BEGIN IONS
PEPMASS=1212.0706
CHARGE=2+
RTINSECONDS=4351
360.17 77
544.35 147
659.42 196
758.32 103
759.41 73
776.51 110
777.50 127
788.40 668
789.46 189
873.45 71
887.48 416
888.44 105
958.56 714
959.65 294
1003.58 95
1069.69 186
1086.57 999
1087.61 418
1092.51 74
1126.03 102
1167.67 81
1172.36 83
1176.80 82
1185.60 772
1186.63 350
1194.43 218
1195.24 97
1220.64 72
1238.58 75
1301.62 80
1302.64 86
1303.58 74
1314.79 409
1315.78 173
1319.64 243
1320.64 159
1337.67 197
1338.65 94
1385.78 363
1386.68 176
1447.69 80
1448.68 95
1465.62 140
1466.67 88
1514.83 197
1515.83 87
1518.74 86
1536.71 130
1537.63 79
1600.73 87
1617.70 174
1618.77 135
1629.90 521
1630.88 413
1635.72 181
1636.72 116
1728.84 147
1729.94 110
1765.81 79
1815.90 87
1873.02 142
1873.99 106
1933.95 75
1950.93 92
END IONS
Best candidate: ATYNTGSVDEAEVQAVEDAINAR, 0.99
Modifications: none
Formula: C100H159N29O41
Calculated monoisotopic mass: 2422.1248 Da
Error: +0.8 ppm
Bond coverage: 18 of 22
Organism: Butyrivibrio fibrisolvens
Precursor neutral mass: 2422.127 Da
Order taken from the database: Y3-T5, N21-R23
Peak identities:
  360.17 y3
  544.35 y5
  659.42 y6
  788.40 y7
  887.48 y8
  958.56 y9
  1086.57 y10
  1185.60 y11
  1314.79 y12
  1385.78 y13
  1514.83 y14
  1629.90 y15
  1728.84 y16
  1815.90 y17
  1873.02 y18
  1126.03 y21^2
  1176.80 y22^2
  1238.58 b12
  1337.67 b13
  1465.62 b14
  1536.71 b15
  1635.72 b16
  1950.93 b19
  1069.69 y10-NH3
  776.51 b8-H2O
  777.50 b8-NH3
  1092.51 b11-NH3
  1220.64 b12-H2O
  1319.64 b13-H2O
  1447.69 b14-H2O
  1448.68 b14-NH3
  1518.74 b15-H2O
  1617.70 b16-H2O
  1933.95 b19-NH3
  1167.67 y11-H2O or y22-H2O^2
  789.46 y7 M+1
  888.44 y8 M+1
  959.65 y9 M+1
  1087.61 y10 M+1
  1186.63 y11 M+1
  1315.78 y12 M+1
  1338.65 b13 M+1
  1386.68 y13 M+1
  1466.67 b14 M+1
  1515.83 y14 M+1
  1537.63 b15 M+1
  1630.88 y15 M+1
  1636.72 b16 M+1
  1729.94 y16 M+1
  1873.99 y18 M+1

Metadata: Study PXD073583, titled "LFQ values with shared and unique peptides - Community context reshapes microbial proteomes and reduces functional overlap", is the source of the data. Experimental condition: medium: YCFA medium. Proteins were subjected to digestion with trypsin. Ion dissociation was performed by CID. Fragment m/z values are accurate only to about 0.5.